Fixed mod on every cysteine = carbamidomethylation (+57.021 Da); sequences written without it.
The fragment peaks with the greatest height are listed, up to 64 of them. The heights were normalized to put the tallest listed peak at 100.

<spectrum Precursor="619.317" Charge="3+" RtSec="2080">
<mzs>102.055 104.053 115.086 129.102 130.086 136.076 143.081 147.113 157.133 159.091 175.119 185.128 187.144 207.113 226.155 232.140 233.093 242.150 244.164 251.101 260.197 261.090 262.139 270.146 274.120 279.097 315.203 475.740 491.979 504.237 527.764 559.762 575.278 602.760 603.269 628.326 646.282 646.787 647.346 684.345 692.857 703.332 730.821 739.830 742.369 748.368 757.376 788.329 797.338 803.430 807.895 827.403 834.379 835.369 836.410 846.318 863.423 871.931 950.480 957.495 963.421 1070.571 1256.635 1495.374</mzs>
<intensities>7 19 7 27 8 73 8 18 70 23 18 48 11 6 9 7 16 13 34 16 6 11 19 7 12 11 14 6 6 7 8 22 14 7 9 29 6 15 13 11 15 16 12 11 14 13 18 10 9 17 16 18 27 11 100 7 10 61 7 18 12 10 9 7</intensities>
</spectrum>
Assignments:
- y16^2+, 836.410
- a2, 157.133
- y17^2+, 871.931
- b2, 185.128
- y2, 244.164
- y6, 628.326
- y1-H2O, 129.102
- y1, 147.113
- y14^2+, 757.376
- y16-H2O^2+, 827.403
- y9, 957.495
- y15^2+, 807.895
- y13^2+, 692.857
- y7, 742.369
- y3, 315.203
- y14-H2O^2+, 748.368
- b3, 242.150
- y13-NH3^2+, 684.345
- y17-NH3^2+, 863.423
- y10, 1070.571
- y12, 1256.635
- y2-H2O, 226.155
- y1-NH3, 130.086
- imm(E), 102.055
Candidate: LAGTEQGELSKNPSEAPK
Estimated probability: 0.99
PTMs: none
Molecular formula: C78H130N22O30
Calculated monoisotopic mass: 1854.9323 Da
Bonds covered: 13 of 17
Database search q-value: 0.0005
Precursor neutral mass: 1854.929 Da
Stretches of unproven order: G7-E8, S10-K11, P13-E15

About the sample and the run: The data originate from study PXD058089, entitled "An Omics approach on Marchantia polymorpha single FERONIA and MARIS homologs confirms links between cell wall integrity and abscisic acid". The sample was obtained from Marchantia polymorpha. Recorded for this sample: run type: fraction series; material: thallus with rhizoids; pooled conditions: Tak-1, Tak-2, Mpfer-1, Mpmri-1; extract: strong cation exchange fractionation; fraction: SCX fraction 5. Proteins were digested with trypsin. Instrument: Q Exactive Plus, HCD.